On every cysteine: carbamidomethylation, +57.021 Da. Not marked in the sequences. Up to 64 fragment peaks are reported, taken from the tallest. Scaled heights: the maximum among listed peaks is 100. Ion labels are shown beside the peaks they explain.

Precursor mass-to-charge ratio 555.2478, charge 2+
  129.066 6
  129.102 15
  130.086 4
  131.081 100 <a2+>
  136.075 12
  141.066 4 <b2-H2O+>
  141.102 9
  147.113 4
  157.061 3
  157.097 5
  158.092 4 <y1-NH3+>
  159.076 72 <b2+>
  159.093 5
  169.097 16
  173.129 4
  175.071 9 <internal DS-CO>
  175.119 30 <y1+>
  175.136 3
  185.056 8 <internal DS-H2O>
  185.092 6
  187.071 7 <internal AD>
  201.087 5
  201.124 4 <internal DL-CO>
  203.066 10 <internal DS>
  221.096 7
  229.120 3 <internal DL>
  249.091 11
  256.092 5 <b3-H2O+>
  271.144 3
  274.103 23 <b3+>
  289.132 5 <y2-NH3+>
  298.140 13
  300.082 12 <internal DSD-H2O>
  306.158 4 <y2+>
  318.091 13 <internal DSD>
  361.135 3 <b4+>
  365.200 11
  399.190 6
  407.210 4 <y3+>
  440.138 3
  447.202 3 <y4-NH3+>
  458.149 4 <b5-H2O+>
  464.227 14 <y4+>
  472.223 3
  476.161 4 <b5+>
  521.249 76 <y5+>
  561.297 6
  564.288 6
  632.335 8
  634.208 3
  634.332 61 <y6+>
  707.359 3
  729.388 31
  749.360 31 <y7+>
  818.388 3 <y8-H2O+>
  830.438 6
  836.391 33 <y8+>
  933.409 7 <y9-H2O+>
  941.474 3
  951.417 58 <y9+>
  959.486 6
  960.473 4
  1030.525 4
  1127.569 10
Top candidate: SADSDLGGTMR 99%
PTMs: none
Elemental formula: C42H72N14O19S
Calculated monoisotopic mass: 1108.4819 Da
Mass error: -0.8 ppm
Explained intensity: 72%
Backbone bonds with an ion: 9 of 10
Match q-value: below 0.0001
Species: Cupriavidus metallidurans
Measured neutral mass: 1108.481 Da
Order not fixed by the main ion series: S1-A2

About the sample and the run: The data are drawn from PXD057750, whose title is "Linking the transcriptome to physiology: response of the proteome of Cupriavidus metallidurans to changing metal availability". Sample species: Cupriavidus metallidurans CH34. Sample conditions: medium: Tris-buffered mineral salt medium with sodium gluconate. Protease for the digest: trypsin. MS/MS on Orbitrap Exploris 480, fragmentation by HCD.